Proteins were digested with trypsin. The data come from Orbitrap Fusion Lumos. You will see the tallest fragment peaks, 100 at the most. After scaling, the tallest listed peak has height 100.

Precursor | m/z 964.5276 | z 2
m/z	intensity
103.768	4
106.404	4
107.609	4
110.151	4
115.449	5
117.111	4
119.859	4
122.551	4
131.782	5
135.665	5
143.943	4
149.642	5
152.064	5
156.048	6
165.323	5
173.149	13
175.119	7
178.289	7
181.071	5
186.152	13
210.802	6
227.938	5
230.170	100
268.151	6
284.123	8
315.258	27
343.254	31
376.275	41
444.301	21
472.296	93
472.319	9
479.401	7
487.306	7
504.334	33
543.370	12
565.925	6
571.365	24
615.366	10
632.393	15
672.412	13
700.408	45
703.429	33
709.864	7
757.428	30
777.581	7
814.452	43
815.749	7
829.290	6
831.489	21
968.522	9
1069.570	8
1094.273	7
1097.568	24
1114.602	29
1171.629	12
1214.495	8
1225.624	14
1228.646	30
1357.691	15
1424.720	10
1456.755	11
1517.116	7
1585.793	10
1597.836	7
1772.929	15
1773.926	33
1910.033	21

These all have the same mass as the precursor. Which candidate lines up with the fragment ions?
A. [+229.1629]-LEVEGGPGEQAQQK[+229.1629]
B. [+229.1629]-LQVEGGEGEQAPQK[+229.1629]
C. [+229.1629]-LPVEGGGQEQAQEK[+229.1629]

A fits best. Ion matches (b and y): 21 for A, 6 for B and 3 for C.

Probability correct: 99%
Fragment ions: y1 (376.28), y2 (504.33), y3 (632.39), y4 (703.43), y5 (831.49), y8 (1114.60), y9 (1171.63), y10 (1228.65), y11 (1357.69), y12 (1456.76), y13 (1585.79), b1 (343.25), b2 (472.30), b3 (571.37), b4 (700.41), b5 (757.43), b6 (814.45), b8 (968.52), b9 (1097.57), b10 (1225.62), b12 (1424.72), y2-NH3 (487.31), y3-NH3 (615.37), a1 (315.26), a2 (444.30), a3 (543.37), a4 (672.41), a9 (1069.57), int PGE (284.12), whole tag (230.17)